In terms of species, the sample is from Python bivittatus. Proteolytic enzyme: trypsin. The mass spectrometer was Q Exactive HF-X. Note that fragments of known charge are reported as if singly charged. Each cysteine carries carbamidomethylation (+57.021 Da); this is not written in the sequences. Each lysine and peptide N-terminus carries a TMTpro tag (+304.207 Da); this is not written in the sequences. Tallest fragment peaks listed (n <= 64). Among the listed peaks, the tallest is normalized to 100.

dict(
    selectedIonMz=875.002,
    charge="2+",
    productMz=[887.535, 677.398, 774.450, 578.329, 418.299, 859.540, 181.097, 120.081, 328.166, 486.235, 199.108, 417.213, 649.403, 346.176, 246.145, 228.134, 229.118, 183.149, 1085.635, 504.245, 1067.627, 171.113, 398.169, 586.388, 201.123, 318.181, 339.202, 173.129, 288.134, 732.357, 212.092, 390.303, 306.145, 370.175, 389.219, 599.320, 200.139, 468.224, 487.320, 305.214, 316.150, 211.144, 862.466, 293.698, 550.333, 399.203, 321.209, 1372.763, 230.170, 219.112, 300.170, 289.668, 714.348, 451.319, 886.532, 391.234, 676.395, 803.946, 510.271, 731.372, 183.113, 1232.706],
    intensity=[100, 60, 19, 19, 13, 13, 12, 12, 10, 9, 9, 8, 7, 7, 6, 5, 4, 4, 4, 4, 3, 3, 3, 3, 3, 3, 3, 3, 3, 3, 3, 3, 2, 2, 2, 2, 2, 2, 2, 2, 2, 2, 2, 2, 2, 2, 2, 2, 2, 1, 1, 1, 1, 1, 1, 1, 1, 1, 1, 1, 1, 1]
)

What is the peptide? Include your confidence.
ICVPIPTFASLNL
How sure: almost certain, 99%

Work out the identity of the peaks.
246.145: y2 | 862.466: y8 | 418.299: b1 | 578.329: b2 | 677.398: b3 | 774.450: b4 | 887.535: b5 | 1085.635: b7 | 1232.706: b8 | 228.134: y2-H2O | 229.118: y2-NH3 | 1067.627: b7-H2O | 1372.763: b10-H2O | 390.303: a1 | 550.333: a2 | 649.403: a3 | 859.540: a5 | 171.113: internal-PT-CO | 173.129: internal-SL-CO | 181.097: internal-PT-H2O | 183.113: internal-SL-H2O | 183.149: internal-PI-CO | 199.108: internal-PT | 201.123: internal-SL | 211.144: internal-PI | 219.112: internal-FA | 288.134: internal-FAS-H2O | 306.145: internal-FAS | 328.166: internal-PTF-H2O | 346.176: internal-PTF | 417.213: internal-PTFA | 504.245: internal-PTFAS | 120.081: imm. F | 305.214: intact tag

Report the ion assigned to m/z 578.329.
The identity of the m/z 578.329 peak is b2: the first 2 residues (IC), charge 1+.